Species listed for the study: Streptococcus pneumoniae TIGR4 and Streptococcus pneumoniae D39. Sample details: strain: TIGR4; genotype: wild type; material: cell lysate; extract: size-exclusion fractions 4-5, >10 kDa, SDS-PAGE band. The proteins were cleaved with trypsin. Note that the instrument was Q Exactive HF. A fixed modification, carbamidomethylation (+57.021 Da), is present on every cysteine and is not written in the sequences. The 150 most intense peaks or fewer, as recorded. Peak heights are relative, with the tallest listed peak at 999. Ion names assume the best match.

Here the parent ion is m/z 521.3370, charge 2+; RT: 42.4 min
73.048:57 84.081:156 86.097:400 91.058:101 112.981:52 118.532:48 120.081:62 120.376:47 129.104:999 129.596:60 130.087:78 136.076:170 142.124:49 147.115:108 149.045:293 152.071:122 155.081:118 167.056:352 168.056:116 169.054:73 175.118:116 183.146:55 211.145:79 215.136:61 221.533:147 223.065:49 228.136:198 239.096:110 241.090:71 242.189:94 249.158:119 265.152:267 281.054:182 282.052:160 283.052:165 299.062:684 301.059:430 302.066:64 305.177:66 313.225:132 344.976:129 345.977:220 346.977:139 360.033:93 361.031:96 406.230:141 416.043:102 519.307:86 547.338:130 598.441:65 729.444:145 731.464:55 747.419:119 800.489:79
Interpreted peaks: 84.081 [imm. K-NH3] | 86.097 [imm. L/I] | 129.104 [y1-H2O] | 130.087 [y1-NH3] | 147.115 [y1] | 242.189 [b2] | 305.177 [y3] | 313.225 [b3] | 406.230 [y4] | 519.307 [y5] | 729.444 [y7] | 800.489 [y8]
Candidate sequences:
* IKAPIITTGK, probability 99%
Formula: C48H88N12O13 | Backbone bonds with an ion: 6 of 9 | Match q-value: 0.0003 | Source protein: Pyruvate oxidase (spxB, Q54970) | Residues: 231-240 | Taxon: Streptococcus pneumoniae | Measured neutral mass: 1040.659 Da | Residues the ladder does not order: I1-K2, P4-I5, T8-G9